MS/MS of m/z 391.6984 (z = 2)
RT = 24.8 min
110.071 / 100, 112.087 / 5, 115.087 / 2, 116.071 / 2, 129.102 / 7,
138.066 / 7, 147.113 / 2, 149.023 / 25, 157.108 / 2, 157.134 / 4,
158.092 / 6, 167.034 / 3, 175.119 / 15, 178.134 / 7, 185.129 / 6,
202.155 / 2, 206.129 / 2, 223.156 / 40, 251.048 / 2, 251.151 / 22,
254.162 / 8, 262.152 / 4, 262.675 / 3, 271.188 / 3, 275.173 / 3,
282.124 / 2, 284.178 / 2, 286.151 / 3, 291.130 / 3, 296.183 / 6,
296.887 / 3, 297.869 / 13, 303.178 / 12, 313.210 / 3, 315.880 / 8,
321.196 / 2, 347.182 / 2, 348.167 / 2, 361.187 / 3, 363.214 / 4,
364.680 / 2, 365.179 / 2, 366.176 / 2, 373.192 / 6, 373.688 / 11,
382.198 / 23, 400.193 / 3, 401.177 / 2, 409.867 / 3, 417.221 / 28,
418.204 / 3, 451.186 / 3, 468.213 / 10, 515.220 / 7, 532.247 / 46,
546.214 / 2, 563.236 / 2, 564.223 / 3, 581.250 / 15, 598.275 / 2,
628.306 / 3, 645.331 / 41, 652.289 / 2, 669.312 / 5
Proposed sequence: HLNN(deam)GAR [0.70] / HLN(deam)NGAR [0.30]
Peak annotations, assuming the first:
- 175.119: y1+
- 303.178: y3+
- 418.204: y4+
- 532.247: y5+
- 645.331: y6+
- 251.151: b2+
- 157.108: y1-H2O+
- 158.092: y1-NH3+
- 286.151: y3-NH3+
- 400.193: y4-H2O+
- 401.177: y4-NH3+
- 515.220: y5-NH3+
- 628.306: y6-NH3+
- 347.182: b3-H2O+
- 348.167: b3-NH3+
- 223.156: a2+
- 110.071: immonium H
- 112.087: immonium R-NH3

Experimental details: Proteolytic enzyme: trypsin. Instrument: Orbitrap Exploris 480; fragmentation: HCD.